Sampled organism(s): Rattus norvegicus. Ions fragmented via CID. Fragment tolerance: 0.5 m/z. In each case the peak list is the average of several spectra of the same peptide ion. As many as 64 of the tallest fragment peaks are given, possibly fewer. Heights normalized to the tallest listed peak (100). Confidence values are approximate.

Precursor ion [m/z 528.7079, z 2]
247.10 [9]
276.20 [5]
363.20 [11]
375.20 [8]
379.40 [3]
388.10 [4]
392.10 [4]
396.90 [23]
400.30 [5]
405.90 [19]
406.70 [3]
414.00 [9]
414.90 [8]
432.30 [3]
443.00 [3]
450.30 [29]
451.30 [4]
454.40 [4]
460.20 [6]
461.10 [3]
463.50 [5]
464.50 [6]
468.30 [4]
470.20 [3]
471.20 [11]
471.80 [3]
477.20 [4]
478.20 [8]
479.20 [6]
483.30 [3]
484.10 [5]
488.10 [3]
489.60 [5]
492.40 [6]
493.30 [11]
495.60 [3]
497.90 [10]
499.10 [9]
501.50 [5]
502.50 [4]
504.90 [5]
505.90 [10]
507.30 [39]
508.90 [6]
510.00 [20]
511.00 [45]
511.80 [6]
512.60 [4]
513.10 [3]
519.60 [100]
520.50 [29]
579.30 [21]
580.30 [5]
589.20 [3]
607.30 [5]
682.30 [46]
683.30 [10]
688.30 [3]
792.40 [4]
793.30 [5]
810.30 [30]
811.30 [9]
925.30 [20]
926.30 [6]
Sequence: MDQCESSTR - 0.99
Modifications: none
Theoretical neutral mass: 1055.4012 Da
Matched intensity: 51%
Bonds covered: 7 of 8
Stretches of unproven order: T8-R9
Ions assigned: 519.60 is p-18^2 | 682.30 is y6 | 810.30 is y7 | 450.30 is y4 | 579.30 is y5 | 925.30 is y8 | 405.90 is y7^2 | 363.20 is y3 | 683.30 is y6+i | 247.10 is b2 | 811.30 is y7+i | 478.20 is b4 | 375.20 is b3 | 926.30 is y8+i | 460.20 is b4-18 | 607.30 is b5 | 276.20 is y2 | 580.30 is y5+i | 793.30 is y7-17 | 792.40 is y7-18 | 451.30 is y4+i | 589.20 is b5-18 | 432.30 is y4-18